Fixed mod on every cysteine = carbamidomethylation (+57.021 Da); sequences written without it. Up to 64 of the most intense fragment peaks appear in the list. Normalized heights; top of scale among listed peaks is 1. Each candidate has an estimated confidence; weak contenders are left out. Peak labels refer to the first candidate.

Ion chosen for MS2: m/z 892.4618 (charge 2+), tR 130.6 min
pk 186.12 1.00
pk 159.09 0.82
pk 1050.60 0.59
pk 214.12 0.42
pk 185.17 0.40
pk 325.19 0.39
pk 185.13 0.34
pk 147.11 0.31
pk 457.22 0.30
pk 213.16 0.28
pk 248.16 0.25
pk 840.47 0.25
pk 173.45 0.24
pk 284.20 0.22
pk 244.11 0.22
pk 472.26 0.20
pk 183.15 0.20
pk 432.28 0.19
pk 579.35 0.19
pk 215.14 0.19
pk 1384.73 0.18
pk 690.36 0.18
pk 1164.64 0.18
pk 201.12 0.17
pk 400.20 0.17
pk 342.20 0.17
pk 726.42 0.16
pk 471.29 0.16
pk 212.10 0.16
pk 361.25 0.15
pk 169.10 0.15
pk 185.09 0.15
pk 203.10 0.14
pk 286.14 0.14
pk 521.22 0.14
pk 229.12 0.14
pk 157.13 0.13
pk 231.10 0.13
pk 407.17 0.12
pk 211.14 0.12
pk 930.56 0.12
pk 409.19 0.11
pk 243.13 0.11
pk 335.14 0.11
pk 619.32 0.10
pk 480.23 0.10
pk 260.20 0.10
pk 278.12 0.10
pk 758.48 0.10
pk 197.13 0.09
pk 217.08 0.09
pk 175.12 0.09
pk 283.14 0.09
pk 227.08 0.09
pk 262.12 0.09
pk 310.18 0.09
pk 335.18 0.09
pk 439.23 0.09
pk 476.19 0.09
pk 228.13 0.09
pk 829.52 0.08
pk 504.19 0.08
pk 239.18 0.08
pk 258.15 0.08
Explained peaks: 147.11 [y1], 248.16 [y2], 361.25 [y3], 432.28 [y4], 579.35 [y5], 726.42 [y6], 840.47 [y7], 1050.60 [y9], 1164.64 [y10], 1384.73 [y12], 214.12 [b2], 400.20 [b3], 457.22 [b4], 186.12 [a2], 157.13 [int(AL-CO)], 183.15 [int(PI-CO)], 185.13 [int(AL)], 197.13 [int(LT-H2O)], 211.14 [int(PI)], 212.10 [int(NP)], 215.14 [int(LT)], 228.13 [int(IN)], 244.11 [int(WG)], 262.12 [int(NF)], 278.12 [int(YN)], 325.19 [int(NPI)], 335.14 [int(GYN)], 407.17 [int(WGY)], 409.19 [int(NFF)], 439.23 [int(NPIN)], 472.26 [int(PINF)], 480.23 [int(NFFA)], 521.22 [int(WGYN)], 619.32 [int(PINFF)], 690.36 [int(PINFFA)], 159.09 [imm(W)]
Candidate: NVWGYNPINFFALTK - 99%
Modified residues: none
Chemical formula: C87H122N20O21
Calculated monoisotopic mass: 1782.9093 Da
Error: -0.2 ppm
Intensity explained: 69%
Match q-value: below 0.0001
Neutral mass: 1782.909 Da

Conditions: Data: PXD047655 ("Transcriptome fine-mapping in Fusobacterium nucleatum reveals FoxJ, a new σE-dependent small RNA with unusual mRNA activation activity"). The sample was taken from Fusobacterium nucleatum subsp. nucleatum ATCC 23726. Proteolytic enzyme: trypsin. Instrument: Orbitrap Fusion; fragmentation: HCD.